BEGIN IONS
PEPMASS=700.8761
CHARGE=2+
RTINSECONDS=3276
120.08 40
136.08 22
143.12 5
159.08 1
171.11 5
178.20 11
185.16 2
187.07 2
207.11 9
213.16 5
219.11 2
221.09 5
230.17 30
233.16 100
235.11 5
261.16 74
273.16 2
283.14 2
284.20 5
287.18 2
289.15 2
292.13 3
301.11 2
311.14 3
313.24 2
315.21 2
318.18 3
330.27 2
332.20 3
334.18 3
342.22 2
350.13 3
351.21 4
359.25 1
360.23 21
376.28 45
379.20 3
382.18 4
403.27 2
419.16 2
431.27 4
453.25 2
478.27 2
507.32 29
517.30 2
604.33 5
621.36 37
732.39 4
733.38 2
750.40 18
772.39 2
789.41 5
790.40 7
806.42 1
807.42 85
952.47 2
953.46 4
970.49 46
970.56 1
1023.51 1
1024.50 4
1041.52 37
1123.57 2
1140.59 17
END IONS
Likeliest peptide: FIVAYGENMK(tmt) (very high)
PTMs: a TMT 6/10/11-plex tag on K10
Molecular formula: C62[13C]4H102N13[15N]O17S
Monoisotopic mass: 1399.7373 Da
Share of listed intensity explained: 92%
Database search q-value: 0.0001
From protein: Thiol S-methyltransferase TMT1B (Tmt1b, Q9DD20)
Organism: Mus musculus
Observed mass: 1399.738 Da
Identified fragments: y1 = 376.28, y2 = 507.32, y3 = 621.36, y4 = 750.40, y5 = 807.42, y6 = 970.49, y7 = 1041.52, y8 = 1140.59, b2 = 261.16, b3 = 360.23, b4 = 431.27, y1-NH3 = 359.25, y3-NH3 = 604.33, y4-H2O = 732.39, y4-NH3 = 733.38, y5-H2O = 789.41, y5-NH3 = 790.40, y6-H2O = 952.47, y6-NH3 = 953.46, y7-H2O = 1023.51, y7-NH3 = 1024.50, y8-NH3 = 1123.57, b3-H2O = 342.22, a2 = 233.16, a4 = 403.27, internal-VA-CO = 143.12, internal-GE-CO = 159.08, internal-VA = 171.11, internal-IV-CO = 185.16, internal-GE = 187.07, internal-AY-CO = 207.11, internal-IV = 213.16, internal-YG = 221.09, internal-AY = 235.11, internal-IVA = 284.20, internal-AYG = 292.13, internal-GEN = 301.11, internal-VAY = 334.18, internal-YGE = 350.13, immonium F = 120.08, immonium Y = 136.08, whole tag = 230.17

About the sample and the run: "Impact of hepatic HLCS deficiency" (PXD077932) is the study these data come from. organism=Mus musculus. Conditions of this sample: run type: fraction series; material: liver; genotype: Hlcs floxed; time: 24 h fasted; tmt mix: eGFP-injected control and iCre-injected Hlcs liver knockout; fraction: 4. Protein cleavage by trypsin. Run on Orbitrap Fusion Lumos, fragmented with HCD.